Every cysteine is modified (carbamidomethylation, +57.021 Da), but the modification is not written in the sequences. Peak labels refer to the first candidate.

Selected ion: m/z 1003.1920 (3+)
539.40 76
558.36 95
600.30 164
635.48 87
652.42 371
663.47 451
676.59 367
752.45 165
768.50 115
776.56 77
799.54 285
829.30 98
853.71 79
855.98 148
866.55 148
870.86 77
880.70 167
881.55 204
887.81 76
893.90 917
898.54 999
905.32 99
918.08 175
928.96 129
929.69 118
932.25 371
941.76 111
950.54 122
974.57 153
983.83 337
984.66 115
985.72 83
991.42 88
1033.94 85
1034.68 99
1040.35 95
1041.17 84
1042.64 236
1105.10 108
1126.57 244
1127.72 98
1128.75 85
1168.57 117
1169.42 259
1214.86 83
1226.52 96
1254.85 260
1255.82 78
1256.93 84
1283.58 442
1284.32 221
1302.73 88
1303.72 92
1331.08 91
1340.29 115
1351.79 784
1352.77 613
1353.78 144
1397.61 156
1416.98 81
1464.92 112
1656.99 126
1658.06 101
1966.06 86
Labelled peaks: 752.45 = y6 | 866.55 = y7 +N | 1126.57 = y9 +EM | 1351.79 = y11 +PK | 676.59 = y11++ | 1464.92 = y12 +L | 853.71 = y14++ +LQ | 1966.06 = y16 +PY | 983.83 = y16++ | 1040.35 = y17++ +L | 1226.52 = y20++ +DKE | 1283.58 = y22++ +GG | 855.98 = y22+++ | 893.90 = y23+++ +I | 1397.61 = y24++ +D | 932.25 = y24+++ | 929.69 = b9 | 1042.64 = b10 +L | 1302.73 = b12 +PY | 1656.99 = b15 +LQL | 829.30 = b15++ | 941.76 = b17++ +PK | 974.57 = y16-H2O++ | 539.40 = b6-H2O | 1254.85 = y21++ or y10 | 1127.72 = y9 isotope | 1352.77 = y11 isotope | 1658.06 = b15 isotope
Best match: TLDIGGDKELPYLQLPKEMNPFLGYR
How sure: very high
Modified residues: none
Formula: C138H215N33O40S
Monoisotopic mass: 3006.5525 Da
Precursor error: +0.6 ppm
Intensity explained: 53%
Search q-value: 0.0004
Protein match: Phosphoenolpyruvate-protein phosphotransferase (ptsI, P08838)
Location: 333-358
Observed mass: 3006.554 Da
Stretches of unproven order: T1-L2, D7-E9, P11-Y12, L13-Q14, P16-K17, E18-M19, P21-R26

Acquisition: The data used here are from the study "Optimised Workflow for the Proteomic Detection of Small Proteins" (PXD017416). The sample was taken from Bacillus subtilis subsp. subtilis str. 168. Experimental condition: strain: 168 trp+; material: cells (intracellular proteins); extract: Arg-C digest; method: LTQ Orbitrap Elite, CID. The experiment used CID for fragmentation. Fragments were measured at unit resolution, so match them within 0.5 m/z.